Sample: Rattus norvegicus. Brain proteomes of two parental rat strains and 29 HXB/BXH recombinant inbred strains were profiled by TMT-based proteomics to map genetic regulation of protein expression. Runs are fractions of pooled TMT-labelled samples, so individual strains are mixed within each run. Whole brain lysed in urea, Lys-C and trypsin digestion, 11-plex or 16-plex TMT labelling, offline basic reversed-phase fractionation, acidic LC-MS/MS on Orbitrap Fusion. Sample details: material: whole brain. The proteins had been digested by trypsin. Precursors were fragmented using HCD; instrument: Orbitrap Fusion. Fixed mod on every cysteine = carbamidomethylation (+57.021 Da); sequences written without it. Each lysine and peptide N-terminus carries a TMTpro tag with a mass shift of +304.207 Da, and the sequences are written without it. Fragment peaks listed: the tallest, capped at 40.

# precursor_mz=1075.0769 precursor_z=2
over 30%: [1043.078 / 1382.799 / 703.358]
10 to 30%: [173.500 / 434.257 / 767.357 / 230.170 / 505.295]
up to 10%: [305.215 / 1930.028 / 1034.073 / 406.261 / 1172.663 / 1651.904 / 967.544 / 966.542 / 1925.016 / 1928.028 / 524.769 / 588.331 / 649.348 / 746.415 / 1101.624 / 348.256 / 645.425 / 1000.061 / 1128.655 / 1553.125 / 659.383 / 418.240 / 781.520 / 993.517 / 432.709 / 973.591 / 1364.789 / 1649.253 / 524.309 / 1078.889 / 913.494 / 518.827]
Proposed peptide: EAM(ox)DPIAELLSQLSGVR, probability 0.99
Modifications: oxidation on M3; Formula: C86[13C]7H158N22[15N]2O31S; Calculated mass: 2148.1421 Da; Error: -1.3 ppm; Precursor neutral mass: 2148.139 Da
Ions assigned: 418.240 is y(4), 659.383 is y(6), 746.415 is y(7), 1101.624 is y(10), 1172.663 is y(11), 1382.799 is y(13), 434.257 is b(1), 505.295 is b(2), 767.357 is b(4), 1364.789 is y(13)-H2O, 1651.904 is y(16)-CH4SO, 588.331 is b(3)-CH4SO, 703.358 is b(4)-CH4SO, 913.494 is b(6)-CH4SO, 406.261 is a(1), 1043.078 is precursor-CH4SO^2, 524.309 is int(PIAEL), 305.215 is cleaved tag